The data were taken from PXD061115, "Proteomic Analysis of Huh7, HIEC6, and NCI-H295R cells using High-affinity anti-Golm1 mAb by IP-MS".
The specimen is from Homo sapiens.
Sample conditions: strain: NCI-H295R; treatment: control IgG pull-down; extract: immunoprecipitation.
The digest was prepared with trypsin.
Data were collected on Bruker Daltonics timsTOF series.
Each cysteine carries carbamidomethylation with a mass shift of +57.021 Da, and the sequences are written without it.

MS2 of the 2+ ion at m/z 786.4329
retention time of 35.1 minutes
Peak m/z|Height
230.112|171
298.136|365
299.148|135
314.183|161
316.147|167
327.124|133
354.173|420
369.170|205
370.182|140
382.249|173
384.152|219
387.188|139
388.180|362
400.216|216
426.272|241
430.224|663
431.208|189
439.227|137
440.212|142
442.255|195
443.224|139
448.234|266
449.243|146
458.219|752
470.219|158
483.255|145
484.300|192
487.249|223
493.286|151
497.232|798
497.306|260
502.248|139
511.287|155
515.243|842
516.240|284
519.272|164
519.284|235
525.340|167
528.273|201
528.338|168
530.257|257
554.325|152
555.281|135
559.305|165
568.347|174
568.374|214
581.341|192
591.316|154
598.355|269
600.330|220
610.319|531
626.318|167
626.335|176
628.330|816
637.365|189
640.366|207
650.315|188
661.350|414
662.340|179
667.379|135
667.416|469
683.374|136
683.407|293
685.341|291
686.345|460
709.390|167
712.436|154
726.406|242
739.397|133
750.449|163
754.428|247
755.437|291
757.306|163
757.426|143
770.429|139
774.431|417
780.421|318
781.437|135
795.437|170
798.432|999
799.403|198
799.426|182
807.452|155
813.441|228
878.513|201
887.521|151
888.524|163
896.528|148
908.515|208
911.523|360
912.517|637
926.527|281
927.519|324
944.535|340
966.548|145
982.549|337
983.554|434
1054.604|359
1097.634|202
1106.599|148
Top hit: DLSAAGIGLLAAATQSL
Certainty: 99%
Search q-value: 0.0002
Protein: Matrin-3 (MATR3, P43243)
Organism: Homo sapiens
Residues whose order the peaks leave open: D1-S3, T14-L17
Identified fragments: 230.112: int. TQ; 298.136: b3-H2O; 316.147: b3; 369.170: b4-H2O; 387.188: b4; 388.180: int. ATQS; 430.224: y4-H2O; 431.208: y4-NH3; 440.212: b5-H2O; 448.234: y4; 458.219: b5; 487.249: a6; 497.232: b6-H2O; 502.248: y5-NH3; 515.243: b6; 519.272: y5; 600.330: a7; 610.319: b7-H2O; 628.330: b7; 661.350: y7; 685.341: b8; 774.431: y8; 780.421: b9-H2O; 798.432: b9; 887.521: y9; 888.524: y9 iso1; 911.523: b10; 926.527: y10-H2O; 927.519: y10-NH3; 944.535: y10; 982.549: b11; 1097.634: y12-NH3; 1106.599: b13-H2O